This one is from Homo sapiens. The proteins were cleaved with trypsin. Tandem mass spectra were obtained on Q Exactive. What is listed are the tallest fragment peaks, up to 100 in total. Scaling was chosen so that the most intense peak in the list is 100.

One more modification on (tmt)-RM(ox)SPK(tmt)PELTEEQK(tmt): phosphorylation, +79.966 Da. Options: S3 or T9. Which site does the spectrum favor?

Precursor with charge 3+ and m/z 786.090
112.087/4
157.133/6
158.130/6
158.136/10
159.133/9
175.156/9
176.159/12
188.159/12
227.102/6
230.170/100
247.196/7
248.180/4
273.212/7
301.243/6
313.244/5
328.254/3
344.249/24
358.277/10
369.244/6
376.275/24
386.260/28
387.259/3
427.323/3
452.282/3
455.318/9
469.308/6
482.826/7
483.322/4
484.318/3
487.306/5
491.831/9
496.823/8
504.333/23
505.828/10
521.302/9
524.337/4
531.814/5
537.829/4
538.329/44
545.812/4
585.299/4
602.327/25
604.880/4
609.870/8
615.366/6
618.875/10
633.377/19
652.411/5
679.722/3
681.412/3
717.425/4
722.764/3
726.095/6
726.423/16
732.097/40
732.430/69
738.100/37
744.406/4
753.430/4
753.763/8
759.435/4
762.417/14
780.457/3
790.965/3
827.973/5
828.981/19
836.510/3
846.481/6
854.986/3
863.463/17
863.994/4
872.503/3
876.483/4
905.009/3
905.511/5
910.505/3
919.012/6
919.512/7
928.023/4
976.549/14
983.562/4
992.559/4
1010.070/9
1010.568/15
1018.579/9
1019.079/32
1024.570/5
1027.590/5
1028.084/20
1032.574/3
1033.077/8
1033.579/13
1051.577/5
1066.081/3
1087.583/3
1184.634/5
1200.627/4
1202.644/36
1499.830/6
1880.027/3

The position is S3, as in (tmt)-RM(ox)S(ph)PK(tmt)PELTEEQK(tmt). Checked against y10²⁺ at 828.981, y5 at 863.463 and y8 at 1202.644: S3 fits, no fit for T9.

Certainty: 99%
Ion assignments:
- imm(R-NH3), 112.087
- cleaved tag, 230.170
- a1, 358.277
- y1, 376.275
- b2-CH4SO, 469.308
- y2-NH3, 487.306
- y2, 504.333
- b3-H3PO4, 602.327
- y3-H2O, 615.366
- y3, 633.377
- int PK(tmt)PE, 681.412
- y4-H2O, 744.406
- parent-H3PO4³⁺, 753.430
- parent-H3PO4³⁺+i, 753.763
- y4, 762.417
- y9²⁺, 780.457
- y10²⁺, 828.981
- y5, 863.463
- y6, 976.549
- y7-H2O, 1087.583
- y8-H2O, 1184.634
- y8, 1202.644